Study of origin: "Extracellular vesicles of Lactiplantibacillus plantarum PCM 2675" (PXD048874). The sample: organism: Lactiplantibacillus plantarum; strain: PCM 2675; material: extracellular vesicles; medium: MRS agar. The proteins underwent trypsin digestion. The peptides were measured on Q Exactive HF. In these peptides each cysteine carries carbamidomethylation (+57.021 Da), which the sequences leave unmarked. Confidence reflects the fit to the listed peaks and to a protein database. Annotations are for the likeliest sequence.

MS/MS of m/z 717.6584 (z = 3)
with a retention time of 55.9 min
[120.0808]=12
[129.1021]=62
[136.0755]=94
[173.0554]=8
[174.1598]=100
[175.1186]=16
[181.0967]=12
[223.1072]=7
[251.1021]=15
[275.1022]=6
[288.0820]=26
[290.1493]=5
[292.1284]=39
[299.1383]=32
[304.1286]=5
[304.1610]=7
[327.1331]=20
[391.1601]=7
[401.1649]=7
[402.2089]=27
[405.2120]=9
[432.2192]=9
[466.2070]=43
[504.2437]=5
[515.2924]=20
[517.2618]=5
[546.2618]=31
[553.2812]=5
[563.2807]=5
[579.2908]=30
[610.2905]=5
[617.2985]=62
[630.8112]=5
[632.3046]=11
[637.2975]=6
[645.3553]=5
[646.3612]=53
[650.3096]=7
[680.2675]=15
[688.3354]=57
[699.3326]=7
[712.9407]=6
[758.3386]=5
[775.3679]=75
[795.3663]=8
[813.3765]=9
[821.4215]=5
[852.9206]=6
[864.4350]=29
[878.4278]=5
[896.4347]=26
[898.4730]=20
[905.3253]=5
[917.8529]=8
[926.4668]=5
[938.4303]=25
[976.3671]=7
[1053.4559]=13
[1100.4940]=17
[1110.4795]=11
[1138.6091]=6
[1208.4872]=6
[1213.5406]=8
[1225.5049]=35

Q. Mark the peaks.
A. 136.0755 (imm(Y)), 173.0554 (internal N[+0.9840]G), 175.1186 (y_1), 223.1072 (internal SY-CO), 251.1021 (internal SY), 275.1022 (b_2-NH3), 288.0820 (internal N[+0.9840]GD), 292.1284 (b_2), 304.1610 (y_2), 401.1649 (internal LN[+0.9840]GD), 405.2120 (b_3), 432.2192 (y_3), 546.2618 (y_4), 563.2807 (b_5), 617.2985 (y_5), 632.3046 (b_6-H2O), 650.3096 (b_6), 688.3354 (y_6), 758.3386 (y_7-NH3), 775.3679 (y_7), 795.3663 (b_7-H2O), 813.3765 (b_7), 926.4668 (b_8), 938.4303 (y_8), 1053.4559 (y_9), 1110.4795 (y_10), 1208.4872 (y_11-NH3), 1213.5406 (b_11), 1225.5049 (y_11)

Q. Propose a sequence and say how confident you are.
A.
#1 YQLSASYLN[+0.9840]GDYSAANQER, probability 99%